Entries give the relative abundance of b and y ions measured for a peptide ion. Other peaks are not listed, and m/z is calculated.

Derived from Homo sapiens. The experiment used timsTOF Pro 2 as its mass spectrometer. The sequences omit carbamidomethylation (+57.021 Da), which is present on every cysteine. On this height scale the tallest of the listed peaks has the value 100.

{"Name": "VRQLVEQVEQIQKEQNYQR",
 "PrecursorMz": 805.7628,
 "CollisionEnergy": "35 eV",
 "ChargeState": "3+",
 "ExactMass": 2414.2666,
 "moz": [303.1775,476.7823,497.3195,541.3036,547.2729,580.2838,596.3879,708.3423,725.4305,789.9517,837.3849,845.9290,853.4890,854.4730,918.5023,952.5574,965.4799,1081.6000,1093.5385,1322.7427,1450.8013],
 "h": [71,21,66,65,65,51,100,66,22,68,51,97,64,92,74,11,23,36,38,34,47],
 "ann": ["y2","b8(2+)","b4","b9(2+)","y8(2+)","y4","b5","y5","b6","b13(2+)","y6","y13(2+)","b7","b14(2+)","b15(2+)","b8","y7","b9","y8","b11","b12"]}

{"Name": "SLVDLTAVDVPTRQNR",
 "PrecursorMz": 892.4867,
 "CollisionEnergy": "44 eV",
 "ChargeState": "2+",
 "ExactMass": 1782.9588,
 "moz": [175.1190,415.2187,528.3028,629.3505,700.3876,771.4220,870.4904,914.4829,985.5174,1155.6229],
 "h": [8,61,34,53,100,52,48,47,35,35],
 "ann": ["y1","b4","b5","b6","b7","y6","y7","b9","y8","y10"]}

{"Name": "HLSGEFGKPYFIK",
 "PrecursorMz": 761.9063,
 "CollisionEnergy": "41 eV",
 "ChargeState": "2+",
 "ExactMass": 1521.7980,
 "moz": [251.1503,667.3813,671.3148,728.3362,852.4978,856.4312,999.5662,1128.6088,1263.6157,1272.6624,1385.7463],
 "h": [80,31,58,100,52,80,66,65,48,86,61],
 "ann": ["b2","y5","b6","b7","y7","b8","y8","y9","b11","y11","y12"]}

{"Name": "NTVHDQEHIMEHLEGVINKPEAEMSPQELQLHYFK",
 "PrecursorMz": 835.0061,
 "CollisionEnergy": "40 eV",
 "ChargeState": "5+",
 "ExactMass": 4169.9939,
 "moz": [294.1812,297.6554,457.2445,474.7687,481.2097,537.7518,567.2521,594.3035,651.8457,667.7933,695.3107,695.3617,707.3875,736.3228,825.4033,835.4461,857.3861,860.9218,885.8969,925.4431,935.4310,948.5302,961.4122,973.9695,991.9731,1048.9945,1074.4963,1077.5728,1151.5804,1302.6841,1435.1658],
 "h": [100,88,57,78,61,73,52,33,31,40,93,72,34,50,9,63,47,9,86,62,44,39,61,79,56,39,20,62,9,19,51],
 "ann": ["y2","y4(2+)","y3","y7(2+)","b8(2+)","b9(2+)","b5","y4","y10(2+)","b11(2+)","b6","y11(2+)","y5","b12(2+)","y13(2+)","y6","b14(2+)","y14(2+)","b15(2+)","y15(2+)","b16(2+)","y7","b8","y16(2+)","b17(2+)","b18(2+)","b9","y8","y19(2+)","y10","b25(2+)"]}

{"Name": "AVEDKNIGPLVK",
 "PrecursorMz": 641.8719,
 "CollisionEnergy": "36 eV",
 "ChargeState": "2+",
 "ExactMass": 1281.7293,
 "moz": [359.2653,415.1823,456.3181,513.3395,543.2773,626.4236,657.3203,740.4665,770.4043,827.4258,868.5615,983.5884,1037.5626,1112.6310,1136.6310],
 "h": [44,49,33,75,54,51,17,92,100,6,31,65,40,52,33],
 "ann": ["y3","b4","y4","y5","b5","y6","b6","y7","b7","b8","y8","y9","b10","y10","b11"]}

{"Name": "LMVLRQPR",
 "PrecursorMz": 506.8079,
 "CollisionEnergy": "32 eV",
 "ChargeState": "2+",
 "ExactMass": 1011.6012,
 "moz": [245.1318,344.2002,400.2303,556.3314,613.3854,669.4155,741.4440,768.4839,838.4968,899.5244],
 "h": [62,57,100,44,73,55,49,65,64,45],
 "ann": ["b2","b3","y3","y4","b5","y5","b6","y6","b7","y7"]}

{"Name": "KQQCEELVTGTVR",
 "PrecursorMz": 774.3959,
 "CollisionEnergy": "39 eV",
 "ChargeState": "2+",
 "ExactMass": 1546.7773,
 "moz": [674.2927,803.3352,874.4993,1003.5419,1163.5725,1291.6311],
 "h": [100,65,82,89,65,48],
 "ann": ["b5","b6","y8","y9","y10","y11"]}

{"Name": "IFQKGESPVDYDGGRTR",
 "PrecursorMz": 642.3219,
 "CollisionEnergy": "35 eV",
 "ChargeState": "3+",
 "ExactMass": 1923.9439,
 "moz": [273.6590,389.2183,412.7041,517.3133,546.3107,568.2782,574.3348,611.7942,632.8140,676.3155,703.3774,704.8262,768.8737,790.4094,824.4009,825.3995,832.9030,906.4372,939.4279,986.5306,1101.5575,1135.5491,1379.6478],
 "h": [29,21,21,7,31,23,20,76,23,45,25,100,36,14,15,14,21,8,10,6,13,18,15],
 "ann": ["y5(2+)","b3","y7(2+)","b4","y5","y10(2+)","b5","y11(2+)","b11(2+)","y12(2+)","b6","y13(2+)","y14(2+)","b7","y7","b15(2+)","y15(2+)","y16(2+)","y8","b9","b10","y10","b12"]}

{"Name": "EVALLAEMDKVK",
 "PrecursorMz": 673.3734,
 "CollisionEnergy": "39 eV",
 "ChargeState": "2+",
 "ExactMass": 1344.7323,
 "moz": [300.1554,413.2395,597.3607,620.3436,726.4033,749.3862,820.4233,933.5074,1046.5914,1117.6285,1199.6340],
 "h": [73,69,19,55,76,22,100,9,40,50,8],
 "ann": ["b3","b4","b6","y5","b7","y6","y7","y8","y9","y10","b11"]}

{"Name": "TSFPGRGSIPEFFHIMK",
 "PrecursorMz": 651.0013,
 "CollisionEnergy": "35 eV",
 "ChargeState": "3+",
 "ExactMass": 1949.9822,
 "moz": [391.2374,524.7679,528.2963,675.3647,703.3522,759.8979,790.3842,808.4243,822.4331,837.4254,881.9585,903.4683,951.4757,1000.5211,1048.5284,1129.5636,1161.6125],
 "h": [31,100,31,53,32,41,27,40,28,41,46,23,14,22,31,23,24],
 "ann": ["y3","y8(2+)","y4","y5","b7","y13(2+)","b8","y14(2+)","y6","b15(2+)","y15(2+)","b9","y7","b10","y8","b11","y9"]}

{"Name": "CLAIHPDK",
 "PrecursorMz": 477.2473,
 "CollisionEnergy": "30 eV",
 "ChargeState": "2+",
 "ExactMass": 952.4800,
 "moz": [262.1397,274.1220,345.1591,359.1925,458.2432,496.2514,595.3021,609.3355,680.3726,793.4567,807.3818],
 "h": [32,24,23,9,32,22,25,11,100,20,27],
 "ann": ["y2","b2","b3","y3","b4","y4","b5","y5","y6","y7","b7"]}

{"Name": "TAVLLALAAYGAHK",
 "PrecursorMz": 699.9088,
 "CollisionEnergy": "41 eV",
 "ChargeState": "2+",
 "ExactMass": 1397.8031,
 "moz": [272.1605,284.1717,385.2445,412.2303,498.3286,569.3657,575.2936,646.3307,682.4498,717.3679,830.4519,901.4890,1014.5731,1127.6571,1226.7256],
 "h": [70,28,43,100,25,34,38,41,49,50,81,78,65,21,27],
 "ann": ["b3","y2","b4","y4","b5","b6","y5","y6","b7","y7","y8","y9","y10","y11","y12"]}

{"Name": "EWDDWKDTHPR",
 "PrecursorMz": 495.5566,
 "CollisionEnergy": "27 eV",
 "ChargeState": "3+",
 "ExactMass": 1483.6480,
 "moz": [272.1717,316.1292,377.2037,409.2306,470.2434,510.2783,527.7569,585.2703,625.3052,678.3100,753.4002,939.4796,975.3843],
 "h": [100,6,49,41,31,61,71,74,60,69,44,29,22],
 "ann": ["y2","b2","y6(2+)","y3","y7(2+)","y4","y8(2+)","y9(2+)","y5","y10(2+)","y6","y7","b7"]}

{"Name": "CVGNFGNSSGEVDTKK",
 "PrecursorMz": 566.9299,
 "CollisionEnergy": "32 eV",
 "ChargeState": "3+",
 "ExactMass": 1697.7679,
 "moz": [376.2554,431.1707,475.7431,532.7646,561.2753,578.2391,590.3508,634.8095,635.2606,719.3934,720.3417,769.8759,776.4149,863.4469,950.4789,1064.5219,1121.5433],
 "h": [29,53,47,100,32,36,27,40,29,44,31,50,70,24,26,39,43],
 "ann": ["y3","b4","y9(2+)","y10(2+)","y11(2+)","b5","y5","y12(2+)","b6","y6","y14(2+)","y15(2+)","y7","y8","y9","y10","y11"]}